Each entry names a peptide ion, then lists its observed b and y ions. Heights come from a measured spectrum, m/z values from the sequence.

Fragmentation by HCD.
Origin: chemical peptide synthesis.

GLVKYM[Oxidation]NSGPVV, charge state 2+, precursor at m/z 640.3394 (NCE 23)
#1 118.086/3 y(1)
#2 171.113/9 b(2)
#3 217.155/1 y(2)
#4 270.181/12 b(3)
#5 314.207/41 y(3)
#6 371.229/17 y(4)
#7 398.276/7 b(4)
#8 411.713/2 b(7)(2+)
#9 455.229/4 b(8)(2+)
#10 458.261/9 y(5)
#11 483.739/15 b(9)(2+)
#12 532.266/54 b(10)(2+)
#13 555.287/7 y(10)(2+)
#14 561.340/7 b(5)
#15 572.304/12 y(6)
#16 581.800/55 b(11)(2+)
#17 708.375/24 b(6)
#18 719.339/5 y(7)
#19 822.418/19 b(7)
#20 882.403/13 y(8)
#21 909.450/28 b(8)
#22 966.471/100 b(9)
#23 1010.498/20 y(9)
#24 1063.524/3 b(10)
#25 1109.566/9 y(10)
#26 1162.593/12 b(11)

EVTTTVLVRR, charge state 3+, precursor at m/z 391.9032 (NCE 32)
#1 175.119/18 y(1)
#2 215.648/1 y(3)(2+)
#3 229.118/2 b(2)
#4 272.190/6 y(4)(2+)
#5 321.724/13 y(5)(2+)
#6 331.220/2 y(2)
#7 372.248/52 y(6)(2+)
#8 422.772/66 y(7)(2+)
#9 430.288/5 y(3)
#10 473.296/100 y(8)(2+)
#11 522.830/6 y(9)(2+)
#12 543.373/10 y(4)
#13 642.441/5 y(5)
#14 743.489/6 y(6)
#15 844.536/1 y(7)

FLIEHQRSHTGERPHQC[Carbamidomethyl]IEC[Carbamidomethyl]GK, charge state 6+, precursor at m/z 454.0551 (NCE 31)
#1 147.113/51 y(1)
#2 204.134/65 y(2)
#3 261.160/46 b(2)
#4 364.165/100 y(3)
#5 479.241/10 b(12)(3+)
#6 493.208/87 y(4)
#7 606.292/20 y(5)
#8 693.990/16 y(17)(3+)
#9 705.341/20 b(17)(3+)
#10 786.356/9 y(13)(2+)

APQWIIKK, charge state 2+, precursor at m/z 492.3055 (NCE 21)
#1 147.113/22 y(1)
#2 169.097/15 b(2)
#3 275.208/9 y(2)
#4 297.156/4 b(3)
#5 388.292/5 y(3)
#6 408.261/23 y(6)(2+)
#7 456.787/100 y(7)(2+)
#8 483.235/31 b(4)
#9 501.376/9 y(4)
#10 596.319/11 b(5)
#11 687.455/22 y(5)
#12 709.403/18 b(6)
#13 815.514/23 y(6)
#14 837.498/15 b(7)

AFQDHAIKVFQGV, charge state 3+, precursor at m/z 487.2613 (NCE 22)
#1 118.086/13 y(1)
#2 175.108/24 y(2)
#3 219.113/26 b(2)
#4 300.132/2 b(5)(2+)
#5 303.166/3 y(3)
#6 335.651/1 b(6)(2+)
#7 347.171/2 b(3)
#8 450.235/2 y(4)
#9 456.240/1 b(8)(2+)
#10 499.793/7 y(9)(2+)
#11 505.775/2 b(9)(2+)
#12 549.303/4 y(5)
#13 557.306/14 y(10)(2+)
#14 579.309/3 b(10)(2+)
#15 599.257/2 b(5)
#16 621.336/100 y(11)(2+)
#17 643.338/15 b(11)(2+)
#18 670.294/3 b(6)
#19 671.849/23 b(12)(2+)
#20 677.398/6 y(6)
#21 694.870/41 y(12)(2+)
#22 783.378/15 b(7)
#23 790.482/3 y(7)
#24 861.519/2 y(8)
#25 998.578/1 y(9)

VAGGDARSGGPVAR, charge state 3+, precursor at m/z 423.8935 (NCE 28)
#1 171.113/9 b(2)
#2 175.119/2 y(1)
#3 221.642/1 y(4)(2+)
#4 228.134/1 b(3)
#5 246.156/1 y(2)
#6 250.153/1 y(5)(2+)
#7 285.156/1 b(4)
#8 345.224/1 y(3)
#9 400.183/1 b(5)
#10 400.230/1 y(8)(2+)
#11 435.749/27 y(9)(2+)
#12 442.277/1 y(4)
#13 463.228/1 b(11)(2+)
#14 493.262/1 y(10)(2+)
#15 499.299/1 y(5)
#16 521.773/3 y(11)(2+)
#17 550.284/100 y(12)(2+)
#18 556.320/1 y(6)
#19 585.802/85 y(13)(2+)
#20 643.352/2 y(7)
#21 925.449/1 b(11)